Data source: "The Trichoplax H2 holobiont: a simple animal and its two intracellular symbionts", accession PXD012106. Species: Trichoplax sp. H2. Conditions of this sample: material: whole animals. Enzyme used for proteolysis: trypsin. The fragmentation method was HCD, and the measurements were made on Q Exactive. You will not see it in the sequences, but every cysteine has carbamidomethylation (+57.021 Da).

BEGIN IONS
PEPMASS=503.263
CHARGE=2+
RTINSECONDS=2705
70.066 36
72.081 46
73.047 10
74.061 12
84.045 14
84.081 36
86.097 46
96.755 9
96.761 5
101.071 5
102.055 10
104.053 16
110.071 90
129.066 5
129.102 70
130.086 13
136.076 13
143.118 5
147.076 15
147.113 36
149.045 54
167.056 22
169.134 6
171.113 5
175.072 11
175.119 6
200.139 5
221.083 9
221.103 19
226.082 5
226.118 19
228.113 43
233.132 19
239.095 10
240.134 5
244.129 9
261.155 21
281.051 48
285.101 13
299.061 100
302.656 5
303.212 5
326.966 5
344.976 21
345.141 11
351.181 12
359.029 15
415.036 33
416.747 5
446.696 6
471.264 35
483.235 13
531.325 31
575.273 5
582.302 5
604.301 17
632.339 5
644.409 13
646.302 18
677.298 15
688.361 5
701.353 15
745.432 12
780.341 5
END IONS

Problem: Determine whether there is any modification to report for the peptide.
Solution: Modified: yes (oxidation on M2).

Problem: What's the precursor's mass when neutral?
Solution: Applying (m/z − 1.00728) × 2 yields 1004.511 Da.

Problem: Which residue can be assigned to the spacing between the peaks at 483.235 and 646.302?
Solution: The distance between the peaks is 163.067, which fits the residue mass of tyrosine (Y), 163.063.

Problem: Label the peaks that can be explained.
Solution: 147.11 -> y1 +K; 261.16 -> y2 +N; 285.10 -> b2 +HM(ox); 483.24 -> b4 +VV; 646.30 -> b5 +Y; 129.10 -> y1-H2O; 130.09 -> y1-NH3; 244.13 -> y2-NH3; 221.10 -> b2-CH4SO; 582.30 -> b5-CH4SO; 471.26 -> precursor-CH4SO^2; 72.08 -> Imm-V; 84.08 -> Imm-K-NH3; 104.05 -> Imm-M; 110.07 -> Imm-H; 136.08 -> Imm-Y

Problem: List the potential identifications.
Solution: HM(ox)VVYVNK (near certain)

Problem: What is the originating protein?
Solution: Elongation factor Tu (TRIADDRAFT_63365, B3S4D9, Trichoplax adhaerens), residues 144 to 151.